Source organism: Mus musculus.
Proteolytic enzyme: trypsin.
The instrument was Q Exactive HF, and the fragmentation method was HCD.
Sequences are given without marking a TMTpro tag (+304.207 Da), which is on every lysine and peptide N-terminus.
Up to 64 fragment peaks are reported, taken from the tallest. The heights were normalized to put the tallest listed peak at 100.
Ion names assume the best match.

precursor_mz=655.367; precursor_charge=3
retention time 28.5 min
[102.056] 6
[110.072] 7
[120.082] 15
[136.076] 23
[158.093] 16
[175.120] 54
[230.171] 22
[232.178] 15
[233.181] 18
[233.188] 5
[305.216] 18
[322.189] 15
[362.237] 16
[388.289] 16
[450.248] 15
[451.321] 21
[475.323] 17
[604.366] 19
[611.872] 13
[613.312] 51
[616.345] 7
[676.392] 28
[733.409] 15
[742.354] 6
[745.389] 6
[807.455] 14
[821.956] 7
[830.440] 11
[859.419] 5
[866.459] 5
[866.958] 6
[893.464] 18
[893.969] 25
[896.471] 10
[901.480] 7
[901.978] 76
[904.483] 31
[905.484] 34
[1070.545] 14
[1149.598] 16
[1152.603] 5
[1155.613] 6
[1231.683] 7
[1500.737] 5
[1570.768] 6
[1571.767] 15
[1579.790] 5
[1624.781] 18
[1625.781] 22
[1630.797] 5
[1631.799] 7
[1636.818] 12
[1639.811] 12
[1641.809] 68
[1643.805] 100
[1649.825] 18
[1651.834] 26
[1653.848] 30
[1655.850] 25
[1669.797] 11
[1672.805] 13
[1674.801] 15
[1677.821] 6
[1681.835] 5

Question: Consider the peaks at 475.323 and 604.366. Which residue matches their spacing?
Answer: Between the peaks lies a gap of 129.043, matching glutamate (E), for which the residue mass is 129.043.

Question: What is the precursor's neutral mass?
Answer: Subtract 1.00728 from the m/z and multiply the result by 3: 1963.079 Da.

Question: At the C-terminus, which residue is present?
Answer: That is arginine (R).

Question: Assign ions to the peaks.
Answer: y1 +R = 175.120, y2 +F = 322.189, y3 +Q = 450.248, y4 +Y = 613.312, y5 +E = 742.354, y7 +GK = 1231.683, y7++ = 616.345, y9++ +EE = 745.389, b1 +G = 362.237, b2 +L = 475.323, b3 +E = 604.366, b4 +E = 733.409, b6++ +GK = 611.872, b7++ +E = 676.392, b9++ +YQ = 821.956, y1-NH3 = 158.093, imm. E = 102.056, imm. F = 120.082, imm. Y = 136.076, cleaved tag = 305.216

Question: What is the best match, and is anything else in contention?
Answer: GLEEGKEYQFR
Match probability: 99%
Alternatives: n/a

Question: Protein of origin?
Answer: Titin (Ttn, A2ASS6), residues 16432 to 16442.

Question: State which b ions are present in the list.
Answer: b1, b2, b3, b4, b6, b7 and b9.

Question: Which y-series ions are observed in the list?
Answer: y1, y2, y3, y4, y5, y7 and y9.

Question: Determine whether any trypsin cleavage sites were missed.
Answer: n = 1; after K6.